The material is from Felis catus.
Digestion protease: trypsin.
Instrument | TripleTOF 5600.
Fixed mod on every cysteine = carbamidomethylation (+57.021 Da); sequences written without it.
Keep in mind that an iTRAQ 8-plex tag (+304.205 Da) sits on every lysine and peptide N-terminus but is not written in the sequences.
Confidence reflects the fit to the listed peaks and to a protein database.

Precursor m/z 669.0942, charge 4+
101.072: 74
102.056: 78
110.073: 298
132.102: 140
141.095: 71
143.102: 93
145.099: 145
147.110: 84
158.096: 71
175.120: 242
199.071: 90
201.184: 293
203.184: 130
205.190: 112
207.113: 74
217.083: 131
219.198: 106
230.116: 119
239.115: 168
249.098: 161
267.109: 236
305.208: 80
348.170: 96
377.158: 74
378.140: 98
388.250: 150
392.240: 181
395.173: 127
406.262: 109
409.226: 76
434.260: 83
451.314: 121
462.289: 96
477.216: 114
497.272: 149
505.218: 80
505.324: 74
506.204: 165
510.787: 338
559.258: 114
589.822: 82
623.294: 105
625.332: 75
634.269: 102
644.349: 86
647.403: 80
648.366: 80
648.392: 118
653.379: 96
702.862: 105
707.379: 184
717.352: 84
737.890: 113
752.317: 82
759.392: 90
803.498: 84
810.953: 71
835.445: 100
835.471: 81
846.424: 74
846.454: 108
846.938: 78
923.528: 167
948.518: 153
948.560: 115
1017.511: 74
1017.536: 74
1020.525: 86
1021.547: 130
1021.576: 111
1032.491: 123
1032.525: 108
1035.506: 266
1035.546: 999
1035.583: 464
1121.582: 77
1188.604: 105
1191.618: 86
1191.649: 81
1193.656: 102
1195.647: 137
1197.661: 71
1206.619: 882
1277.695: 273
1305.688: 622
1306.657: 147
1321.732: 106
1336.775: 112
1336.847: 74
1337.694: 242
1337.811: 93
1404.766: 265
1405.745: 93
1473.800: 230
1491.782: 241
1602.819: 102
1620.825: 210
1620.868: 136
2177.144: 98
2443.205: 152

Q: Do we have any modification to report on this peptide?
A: No, there is none to report.

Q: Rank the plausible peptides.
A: TIETRDGEVVSEATQQQHEVL
Match confidence: 99%

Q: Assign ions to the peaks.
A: y1 at 132.102 | y4 at 497.272 | y5 at 625.332 | b1 at 406.262 | b3 at 648.392 | b6(2+) at 510.787 | b8 at 1206.619 | b9 at 1305.688 | b10 at 1404.766 | b11 at 1491.782 | b12 at 1620.825 | b13(2+) at 846.454 | b19 at 2443.205 | y9-H2O at 1035.506 | b8-H2O at 1188.604 | b9-H2O(2+) at 644.349 | b11-H2O at 1473.800 | b11-NH3(2+) at 737.890 | b12-H2O at 1602.819 | a9 at 1277.695 | immonium Q at 101.072 | immonium E at 102.056 | immonium H at 110.073

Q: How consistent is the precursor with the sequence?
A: The deviation from the calculated m/z of 669.0963 is -3.1 ppm.